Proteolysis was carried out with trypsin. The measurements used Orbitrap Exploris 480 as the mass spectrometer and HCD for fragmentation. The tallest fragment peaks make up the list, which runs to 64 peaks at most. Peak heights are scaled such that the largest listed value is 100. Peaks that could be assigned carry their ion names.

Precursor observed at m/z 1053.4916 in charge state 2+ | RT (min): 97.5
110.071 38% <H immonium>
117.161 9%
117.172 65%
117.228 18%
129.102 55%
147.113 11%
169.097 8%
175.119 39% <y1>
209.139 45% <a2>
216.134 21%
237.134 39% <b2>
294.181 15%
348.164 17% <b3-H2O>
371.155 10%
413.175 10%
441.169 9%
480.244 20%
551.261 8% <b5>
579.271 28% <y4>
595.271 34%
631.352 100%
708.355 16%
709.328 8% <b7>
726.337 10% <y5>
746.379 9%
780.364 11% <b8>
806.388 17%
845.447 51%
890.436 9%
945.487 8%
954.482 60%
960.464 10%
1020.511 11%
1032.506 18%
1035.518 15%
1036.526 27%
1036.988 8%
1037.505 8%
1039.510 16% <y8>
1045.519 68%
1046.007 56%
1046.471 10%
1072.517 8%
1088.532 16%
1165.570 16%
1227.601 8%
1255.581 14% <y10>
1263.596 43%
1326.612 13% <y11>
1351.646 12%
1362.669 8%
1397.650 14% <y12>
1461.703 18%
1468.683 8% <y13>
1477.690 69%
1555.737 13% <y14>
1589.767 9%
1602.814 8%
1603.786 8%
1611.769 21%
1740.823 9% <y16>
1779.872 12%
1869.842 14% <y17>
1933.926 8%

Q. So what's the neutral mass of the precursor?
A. In daltons, 2104.969, from (m/z − 1.00728) × 2.

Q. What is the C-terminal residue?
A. That is arginine (R).

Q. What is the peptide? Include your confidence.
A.
  HVEGQSAAASEEALFPFC[Carbamidomethyl]R	high

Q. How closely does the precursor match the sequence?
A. m/z (calc) = 1053.4891; error = +2.4 ppm.

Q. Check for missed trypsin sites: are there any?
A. Zero.

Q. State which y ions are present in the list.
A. y1, y4, y5, y8, y10, y11, y12, y13, y14, y16 and y17.